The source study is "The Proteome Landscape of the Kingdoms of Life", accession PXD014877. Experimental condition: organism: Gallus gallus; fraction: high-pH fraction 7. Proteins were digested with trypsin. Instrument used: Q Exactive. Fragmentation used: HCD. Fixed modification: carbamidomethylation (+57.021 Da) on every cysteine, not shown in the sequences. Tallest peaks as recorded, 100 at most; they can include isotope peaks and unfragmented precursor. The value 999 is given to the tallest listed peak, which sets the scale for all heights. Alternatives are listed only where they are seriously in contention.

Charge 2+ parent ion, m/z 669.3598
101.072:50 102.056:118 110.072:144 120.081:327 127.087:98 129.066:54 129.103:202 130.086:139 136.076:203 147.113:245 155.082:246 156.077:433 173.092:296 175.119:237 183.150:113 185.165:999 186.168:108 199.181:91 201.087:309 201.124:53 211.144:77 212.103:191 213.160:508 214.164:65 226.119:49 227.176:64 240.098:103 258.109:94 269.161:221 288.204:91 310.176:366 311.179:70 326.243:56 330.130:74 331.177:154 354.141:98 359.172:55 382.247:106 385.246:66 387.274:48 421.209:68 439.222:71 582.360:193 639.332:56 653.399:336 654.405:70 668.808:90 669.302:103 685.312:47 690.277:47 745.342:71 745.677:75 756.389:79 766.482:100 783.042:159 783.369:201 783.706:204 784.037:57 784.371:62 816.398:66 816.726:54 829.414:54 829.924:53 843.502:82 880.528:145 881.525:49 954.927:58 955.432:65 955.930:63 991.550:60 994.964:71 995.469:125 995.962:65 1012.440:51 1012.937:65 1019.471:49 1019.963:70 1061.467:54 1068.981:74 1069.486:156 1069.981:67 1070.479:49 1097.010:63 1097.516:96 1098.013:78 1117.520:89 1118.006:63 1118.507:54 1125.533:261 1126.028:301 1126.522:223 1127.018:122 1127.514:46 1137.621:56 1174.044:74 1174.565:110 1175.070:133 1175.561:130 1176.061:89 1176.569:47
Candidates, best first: {"AEEQNLASLLLH": "almost certain"}
Modified residues: none; Calculated mass: 1336.6987 Da; Precursor error: +4.8 ppm; Share of listed intensity explained: 22%; Cleavages seen: 9 of 11; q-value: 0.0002; Taxon: Gallus gallus; Measured neutral mass: 1336.705 Da; Peptide ends: one end was not made by the enzyme; Residues the ladder does not order: A1-E2, S8-L9
Peak assignments:
156.077: y1
269.161: y2
382.247: y3
582.360: y5
653.399: y6
766.482: y7
880.528: y8
1137.621: y10
201.087: b2
330.130: b3
685.312: b6
991.550: y9-NH3
173.092: a2
385.246: int LASL
101.072: imm(Q)
102.056: imm(E)
110.072: imm(H)
654.405: y6 iso1
881.525: y8 iso1